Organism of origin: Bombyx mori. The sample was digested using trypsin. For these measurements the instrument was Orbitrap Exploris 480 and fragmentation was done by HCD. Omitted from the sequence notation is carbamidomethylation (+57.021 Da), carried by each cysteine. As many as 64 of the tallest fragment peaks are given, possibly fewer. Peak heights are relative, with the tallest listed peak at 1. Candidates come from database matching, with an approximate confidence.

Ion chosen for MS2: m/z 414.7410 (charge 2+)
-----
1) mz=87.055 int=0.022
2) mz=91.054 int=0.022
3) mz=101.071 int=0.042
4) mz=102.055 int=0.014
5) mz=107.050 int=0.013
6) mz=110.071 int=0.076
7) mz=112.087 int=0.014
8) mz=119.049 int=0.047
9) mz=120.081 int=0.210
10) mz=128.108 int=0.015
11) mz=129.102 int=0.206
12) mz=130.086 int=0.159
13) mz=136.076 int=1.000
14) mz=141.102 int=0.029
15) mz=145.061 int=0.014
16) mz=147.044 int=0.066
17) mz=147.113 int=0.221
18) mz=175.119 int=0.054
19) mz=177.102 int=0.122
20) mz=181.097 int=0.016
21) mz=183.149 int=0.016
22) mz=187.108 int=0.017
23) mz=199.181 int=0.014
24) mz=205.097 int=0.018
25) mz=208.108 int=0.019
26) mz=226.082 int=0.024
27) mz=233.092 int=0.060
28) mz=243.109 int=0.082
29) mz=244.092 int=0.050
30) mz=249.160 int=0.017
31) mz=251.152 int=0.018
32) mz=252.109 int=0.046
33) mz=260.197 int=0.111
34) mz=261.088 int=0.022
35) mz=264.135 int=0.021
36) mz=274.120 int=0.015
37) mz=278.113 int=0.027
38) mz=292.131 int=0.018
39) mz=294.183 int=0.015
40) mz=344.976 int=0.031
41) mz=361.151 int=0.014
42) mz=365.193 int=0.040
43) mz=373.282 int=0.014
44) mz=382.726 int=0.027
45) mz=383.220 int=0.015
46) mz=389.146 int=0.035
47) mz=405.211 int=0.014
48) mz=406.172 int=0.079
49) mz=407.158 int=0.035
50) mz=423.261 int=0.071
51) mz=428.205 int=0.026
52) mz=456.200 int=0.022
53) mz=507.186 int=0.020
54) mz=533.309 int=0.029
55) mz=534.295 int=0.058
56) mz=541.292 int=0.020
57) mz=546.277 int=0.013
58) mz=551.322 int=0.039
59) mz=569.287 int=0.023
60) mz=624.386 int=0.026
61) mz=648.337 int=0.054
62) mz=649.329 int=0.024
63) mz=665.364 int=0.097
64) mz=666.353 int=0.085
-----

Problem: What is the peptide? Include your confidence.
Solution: {"GFNHLLK": "95%"}

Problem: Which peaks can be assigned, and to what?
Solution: 147.113 y1+, 120.081 imm F, 129.102 y1-H2O+, 130.086 y1-NH3+, 177.102 a2+, 260.197 y2+, 110.071 imm H, 365.193 internal-NHL, 624.386 y5+, 428.205 a4+, 569.287 b5+, 456.200 b4+, 87.055 imm N, 541.292 a5+, 205.097 b2+, 373.282 y3+

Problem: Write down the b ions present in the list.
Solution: b2, b4 and b5.